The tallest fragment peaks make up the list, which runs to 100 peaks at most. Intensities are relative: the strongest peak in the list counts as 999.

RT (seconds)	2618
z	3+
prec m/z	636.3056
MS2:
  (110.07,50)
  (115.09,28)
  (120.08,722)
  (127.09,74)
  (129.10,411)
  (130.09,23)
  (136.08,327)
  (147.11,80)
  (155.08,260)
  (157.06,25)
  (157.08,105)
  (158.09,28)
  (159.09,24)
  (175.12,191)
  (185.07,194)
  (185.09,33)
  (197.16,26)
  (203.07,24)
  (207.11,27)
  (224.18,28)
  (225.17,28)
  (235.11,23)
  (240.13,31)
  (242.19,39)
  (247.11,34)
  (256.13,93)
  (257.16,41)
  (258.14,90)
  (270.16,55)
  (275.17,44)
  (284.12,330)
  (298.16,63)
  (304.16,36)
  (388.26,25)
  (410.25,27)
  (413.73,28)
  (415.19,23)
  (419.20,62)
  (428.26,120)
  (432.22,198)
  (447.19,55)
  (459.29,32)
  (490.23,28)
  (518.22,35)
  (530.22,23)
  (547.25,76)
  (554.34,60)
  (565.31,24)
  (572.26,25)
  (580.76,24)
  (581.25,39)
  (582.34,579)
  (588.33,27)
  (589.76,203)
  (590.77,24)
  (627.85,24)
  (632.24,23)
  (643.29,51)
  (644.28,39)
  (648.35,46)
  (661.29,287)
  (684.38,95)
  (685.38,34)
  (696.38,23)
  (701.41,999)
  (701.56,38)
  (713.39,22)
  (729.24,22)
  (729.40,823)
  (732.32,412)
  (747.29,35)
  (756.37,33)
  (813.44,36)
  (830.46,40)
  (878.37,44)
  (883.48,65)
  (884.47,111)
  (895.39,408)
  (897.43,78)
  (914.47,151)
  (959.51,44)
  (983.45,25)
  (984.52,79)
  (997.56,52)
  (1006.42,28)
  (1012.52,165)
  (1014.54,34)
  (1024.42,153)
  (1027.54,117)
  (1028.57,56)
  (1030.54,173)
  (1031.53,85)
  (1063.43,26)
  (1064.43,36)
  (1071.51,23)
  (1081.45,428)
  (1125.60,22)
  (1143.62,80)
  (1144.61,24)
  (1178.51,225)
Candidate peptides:
  RLASPGFPGEYANDQER 99%
Modifications: none
Molecular formula: C82H123N25O28
Calculated mass: 1905.8969 Da
Precursor mass error: -1.0 ppm
Explained intensity: 70%
Source protein: Mannan-binding lectin serine protease 2 (MASP2, O00187)
Observed mass: 1905.895 Da
Specificity: one end was not made by the enzyme
Order taken from the database: R1-S4, P5-G6
Assigned peaks: {"175.12": "y1 +R", "304.16": "y2 +E", "432.22": "y3 +Q", "547.25": "y4 +D", "661.29": "y5 +N", "732.32": "y6 +A", "895.39": "y7 +Y", "1024.42": "y8 +E", "1081.45": "y9 +G", "1178.51": "y10 +P", "589.76": "y10++", "428.26": "b4", "582.34": "b6 +PG", "729.40": "b7 +F", "413.73": "b8++ +P", "883.48": "b9 +G", "1012.52": "b10 +E", "158.09": "y1-NH3", "415.19": "y3-NH3", "530.22": "y4-NH3", "878.37": "y7-NH3", "1006.42": "y8-H2O", "1064.43": "y9-NH3", "580.76": "y10-H2O++", "581.25": "y10-NH3++", "127.09": "b2-NH3++", "410.25": "b4-H2O", "565.31": "b6-NH3", "554.34": "a6", "701.41": "a7", "984.52": "a10", "155.08": "int PG", "185.09": "int SP", "207.11": "int YA-CO", "235.11": "int YA", "256.13": "int ASP", "284.12": "int PGE", "447.19": "int PGEY", "518.22": "int PGEYA", "120.08": "immonium F", "136.08": "immonium Y"}

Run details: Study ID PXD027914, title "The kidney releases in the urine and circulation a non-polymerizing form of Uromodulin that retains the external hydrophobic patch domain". The biological material was derived from Homo sapiens. The sample: material: urine; method: Orbitrap Exploris 480, FAIMS 3 compensation voltages, 180 min gradient. The digesting enzyme was trypsin. The technique used to fragment the peptides was HCD.